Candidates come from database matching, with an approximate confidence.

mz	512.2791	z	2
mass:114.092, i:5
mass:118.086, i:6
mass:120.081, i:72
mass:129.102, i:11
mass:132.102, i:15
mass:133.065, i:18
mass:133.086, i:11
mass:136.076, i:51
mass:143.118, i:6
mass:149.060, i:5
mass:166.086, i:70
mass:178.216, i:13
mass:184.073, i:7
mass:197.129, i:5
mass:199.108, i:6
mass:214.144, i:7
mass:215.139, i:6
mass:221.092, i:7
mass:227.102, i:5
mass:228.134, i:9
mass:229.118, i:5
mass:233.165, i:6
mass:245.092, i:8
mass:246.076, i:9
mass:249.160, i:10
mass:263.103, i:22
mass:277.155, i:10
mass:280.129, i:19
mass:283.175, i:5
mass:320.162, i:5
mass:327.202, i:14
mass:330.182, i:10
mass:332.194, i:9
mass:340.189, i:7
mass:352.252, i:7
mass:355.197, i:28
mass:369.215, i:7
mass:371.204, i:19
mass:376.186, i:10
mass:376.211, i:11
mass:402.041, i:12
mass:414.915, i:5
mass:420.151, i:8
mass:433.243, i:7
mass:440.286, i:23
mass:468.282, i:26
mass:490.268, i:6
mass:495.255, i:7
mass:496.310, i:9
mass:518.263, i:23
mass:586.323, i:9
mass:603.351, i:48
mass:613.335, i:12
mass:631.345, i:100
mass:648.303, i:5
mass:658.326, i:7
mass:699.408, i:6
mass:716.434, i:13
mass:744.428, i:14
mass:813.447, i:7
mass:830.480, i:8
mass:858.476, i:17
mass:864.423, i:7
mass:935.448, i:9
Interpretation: LPTGVYLNF
Match probability: 95%
PTMs: none | Calculated monoisotopic mass: 1022.5437 Da | Precursor error: -0.0 ppm | Share of listed intensity explained: 65% | Bonds covered: 5 of 8 | Protein: Phosphatidylinositol 4,5-bisphosphate 3-kinase catalytic subunit delta isoform (PIK3CD, O00329) | Location: 26-34 | Taxon: Homo sapiens | Measured neutral mass: 1022.544 Da | Order taken from the database: L1-G4
Interpreted peaks:
| m/z | ion |
|---|---|
| 631.345 | b6 |
| 120.081 | imm F |
| 166.086 | y1 |
| 136.076 | imm Y |
| 603.351 | a6 |
| 355.197 | int. PTGV |
| 468.282 | b5 |
| 518.263 | int. PTGVY |
| 440.286 | a5 |
| 263.103 | y2-NH3 |
| 280.129 | y2 |
| 858.476 | b8 |
| 744.428 | b7 |
| 716.434 | a7 |
| 613.335 | b6-H2O |
| 277.155 | int. YL |
| 376.186 | y3-NH3 |
| 249.160 | int. YL-CO |
| 228.134 | int. LN |
| 830.480 | a8 |
| 433.243 | int. GVYL |
| 369.215 | b4 |
| 490.268 | int. VYLN |
| 199.108 | int. PT |
| 320.162 | int. GVY |

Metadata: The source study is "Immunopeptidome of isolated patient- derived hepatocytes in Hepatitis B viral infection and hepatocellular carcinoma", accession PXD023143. The biological source of the sample is Homo sapiens. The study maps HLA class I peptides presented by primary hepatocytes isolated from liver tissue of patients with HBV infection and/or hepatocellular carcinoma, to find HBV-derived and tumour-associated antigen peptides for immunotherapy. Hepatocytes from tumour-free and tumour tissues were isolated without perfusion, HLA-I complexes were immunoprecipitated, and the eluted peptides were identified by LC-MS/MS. No protease digestion was performed before the peptides were measured. Instrument: Orbitrap Fusion Lumos (fragmentation by HCD).